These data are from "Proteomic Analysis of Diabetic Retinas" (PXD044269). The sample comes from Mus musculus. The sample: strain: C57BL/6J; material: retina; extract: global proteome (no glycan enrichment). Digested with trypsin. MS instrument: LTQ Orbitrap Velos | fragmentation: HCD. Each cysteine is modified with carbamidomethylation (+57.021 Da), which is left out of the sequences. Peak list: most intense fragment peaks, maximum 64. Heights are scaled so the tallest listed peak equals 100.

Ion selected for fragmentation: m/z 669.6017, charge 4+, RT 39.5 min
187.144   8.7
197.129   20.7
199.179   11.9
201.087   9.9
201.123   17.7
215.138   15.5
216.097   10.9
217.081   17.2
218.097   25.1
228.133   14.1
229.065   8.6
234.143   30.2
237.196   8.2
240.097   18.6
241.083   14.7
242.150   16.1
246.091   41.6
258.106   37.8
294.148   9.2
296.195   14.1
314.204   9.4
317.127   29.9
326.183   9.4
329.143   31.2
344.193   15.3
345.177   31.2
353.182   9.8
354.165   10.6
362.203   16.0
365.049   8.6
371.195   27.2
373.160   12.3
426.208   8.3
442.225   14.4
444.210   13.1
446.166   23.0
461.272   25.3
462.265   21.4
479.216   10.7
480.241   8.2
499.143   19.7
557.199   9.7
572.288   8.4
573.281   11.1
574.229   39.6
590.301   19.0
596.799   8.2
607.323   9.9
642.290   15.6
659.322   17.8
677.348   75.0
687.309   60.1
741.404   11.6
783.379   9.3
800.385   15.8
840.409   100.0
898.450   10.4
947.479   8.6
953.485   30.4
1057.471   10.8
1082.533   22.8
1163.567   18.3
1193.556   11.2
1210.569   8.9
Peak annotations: no ion series assigned
Rank 1: none found
Precursor neutral mass: 2674.378 Da